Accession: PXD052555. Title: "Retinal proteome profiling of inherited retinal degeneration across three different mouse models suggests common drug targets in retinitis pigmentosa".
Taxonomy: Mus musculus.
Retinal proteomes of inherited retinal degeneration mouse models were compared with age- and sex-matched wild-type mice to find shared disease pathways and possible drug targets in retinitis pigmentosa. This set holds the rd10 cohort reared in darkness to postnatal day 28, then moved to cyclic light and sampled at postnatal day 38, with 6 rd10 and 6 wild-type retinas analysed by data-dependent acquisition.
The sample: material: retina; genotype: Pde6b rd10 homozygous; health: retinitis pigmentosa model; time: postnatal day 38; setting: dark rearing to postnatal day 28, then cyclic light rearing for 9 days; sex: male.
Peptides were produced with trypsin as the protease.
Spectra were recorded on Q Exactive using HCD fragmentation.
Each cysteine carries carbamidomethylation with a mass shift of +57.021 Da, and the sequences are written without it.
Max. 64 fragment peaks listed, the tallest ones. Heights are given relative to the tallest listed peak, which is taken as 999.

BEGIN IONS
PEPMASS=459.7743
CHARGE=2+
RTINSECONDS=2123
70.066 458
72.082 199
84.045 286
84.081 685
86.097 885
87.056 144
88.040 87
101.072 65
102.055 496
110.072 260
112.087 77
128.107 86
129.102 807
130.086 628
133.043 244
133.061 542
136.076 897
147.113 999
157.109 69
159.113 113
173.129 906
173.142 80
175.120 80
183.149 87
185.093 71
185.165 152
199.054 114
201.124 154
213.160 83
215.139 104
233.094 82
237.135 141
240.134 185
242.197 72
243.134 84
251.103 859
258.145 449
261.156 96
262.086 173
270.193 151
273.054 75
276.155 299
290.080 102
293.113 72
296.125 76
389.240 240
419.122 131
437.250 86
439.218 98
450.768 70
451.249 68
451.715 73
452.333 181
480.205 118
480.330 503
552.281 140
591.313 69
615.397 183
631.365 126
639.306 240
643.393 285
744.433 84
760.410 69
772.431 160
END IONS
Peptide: RIPIYEK (confidence 90%)
Calculated monoisotopic mass: 917.5335 Da | Error: +0.6 ppm | Share of listed intensity explained: 56% | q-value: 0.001 | Protein match: Cocaine- and amphetamine-regulated transcript protein (Cartpt, P56388) | Measured neutral mass: 917.534 Da
Fragment ions:
P immonium	70.066
E-H2O immonium	84.045
K-NH3 immonium	84.081
L/I immonium	86.097
E immonium	102.055
R-NH3 immonium	112.087
y1-H2O	129.102
y1-NH3	130.086
Y immonium	136.076
y1	147.113
a2	242.197
y2-H2O	258.145
b2	270.193
y2	276.155
y3	439.218
precursor-H2O++	450.768
a4	452.333
b4	480.330
a5	615.397
b5	643.393
y6-H2O	744.433
b6	772.431
Probable second peptide in the scan: CEELLEK, 2+, precursor 460.72. Ions: b2 290.080, y3 389.240, b3 419.122, y5 631.365, y6 760.410